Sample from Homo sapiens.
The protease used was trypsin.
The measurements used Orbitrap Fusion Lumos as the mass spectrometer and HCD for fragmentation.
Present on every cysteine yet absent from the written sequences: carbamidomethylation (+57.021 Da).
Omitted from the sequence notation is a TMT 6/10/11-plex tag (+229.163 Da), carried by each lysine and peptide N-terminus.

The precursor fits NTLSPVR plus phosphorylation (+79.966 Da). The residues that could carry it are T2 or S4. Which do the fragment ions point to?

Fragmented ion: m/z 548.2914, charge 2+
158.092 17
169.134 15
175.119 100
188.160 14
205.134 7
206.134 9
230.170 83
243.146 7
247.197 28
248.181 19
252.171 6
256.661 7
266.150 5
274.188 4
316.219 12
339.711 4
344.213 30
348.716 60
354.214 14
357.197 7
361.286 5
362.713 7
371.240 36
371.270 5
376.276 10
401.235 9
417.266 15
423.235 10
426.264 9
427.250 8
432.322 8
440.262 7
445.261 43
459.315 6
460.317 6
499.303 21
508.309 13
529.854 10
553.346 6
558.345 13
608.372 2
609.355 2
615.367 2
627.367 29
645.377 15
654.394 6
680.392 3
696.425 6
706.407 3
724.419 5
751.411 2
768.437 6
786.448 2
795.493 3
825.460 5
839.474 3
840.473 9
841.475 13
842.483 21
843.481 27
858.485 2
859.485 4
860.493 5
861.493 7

Site: S4. Peptide: NTLS(+79.97)PVR. With the modification on S4 there is a fit to b2 at 445.261 and b3 at 558.345; with it on T2 there is not.

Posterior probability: 0.99
Explained peaks: 175.119 [y1], 274.188 [y2], 371.240 [y3], 344.213 [b1], 445.261 [b2], 558.345 [b3], 158.092 [y1-NH3], 354.214 [y3-NH3], 440.262 [y4-H3PO4], 553.346 [y5-H3PO4], 654.394 [y6-H3PO4], 427.250 [b2-H2O], 627.367 [b4-H3PO4], 724.419 [b5-H3PO4], 316.219 [a1], 417.266 [a2], 499.303 [parent-H3PO4++], 230.170 [tag ion]